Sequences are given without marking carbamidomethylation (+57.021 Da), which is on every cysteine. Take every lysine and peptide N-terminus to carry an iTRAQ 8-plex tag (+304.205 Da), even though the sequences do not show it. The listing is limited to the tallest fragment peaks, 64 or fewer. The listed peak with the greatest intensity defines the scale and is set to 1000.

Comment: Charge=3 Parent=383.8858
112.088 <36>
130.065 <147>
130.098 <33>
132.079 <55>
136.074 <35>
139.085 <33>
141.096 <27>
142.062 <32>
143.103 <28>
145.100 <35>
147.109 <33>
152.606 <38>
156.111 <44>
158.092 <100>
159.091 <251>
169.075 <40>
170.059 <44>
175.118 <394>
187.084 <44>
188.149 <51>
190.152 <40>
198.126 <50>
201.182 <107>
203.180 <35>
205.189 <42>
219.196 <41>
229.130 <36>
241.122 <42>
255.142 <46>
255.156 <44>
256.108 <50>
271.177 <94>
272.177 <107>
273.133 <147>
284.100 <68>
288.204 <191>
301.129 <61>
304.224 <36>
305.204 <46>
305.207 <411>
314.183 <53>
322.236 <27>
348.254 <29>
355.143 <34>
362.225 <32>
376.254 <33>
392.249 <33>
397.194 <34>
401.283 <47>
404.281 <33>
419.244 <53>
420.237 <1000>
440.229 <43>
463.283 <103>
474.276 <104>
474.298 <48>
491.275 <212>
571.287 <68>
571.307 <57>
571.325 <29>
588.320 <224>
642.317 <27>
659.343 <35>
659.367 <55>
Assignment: DAANWLR (probable)
Modifications: only the fixed ones
Elemental formula: C44[13C]7H80N15[15N]O14
Mass error: +9.6 ppm
Explained intensity: 55%
Bonds covered: 6 of 6
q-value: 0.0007
Protein's organism: Felis catus
Precursor neutral mass: 1148.636 Da
Order not shown by the fragments: none
Fragment assignments:
- y1 +R, 175.118
- y2 +L, 288.204
- y3 +W, 474.276
- y4 +N, 588.320
- y5 +A, 659.367
- b1 +D, 420.237
- b2 +A, 491.275
- y1-NH3, 158.092
- y2-NH3, 271.177
- y3-NH3²⁺, 229.130
- y4-NH3, 571.307
- a1, 392.249
- a2, 463.283
- int NW-CO, 273.133
- int NW, 301.129
- imm W, 159.091

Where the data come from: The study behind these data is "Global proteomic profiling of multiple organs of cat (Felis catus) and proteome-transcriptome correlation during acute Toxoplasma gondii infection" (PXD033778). Species: Felis catus. Recorded for this sample: time: 7 days post-infection. Digestion of the proteins employed trypsin. Acquisition was done on TripleTOF 5600.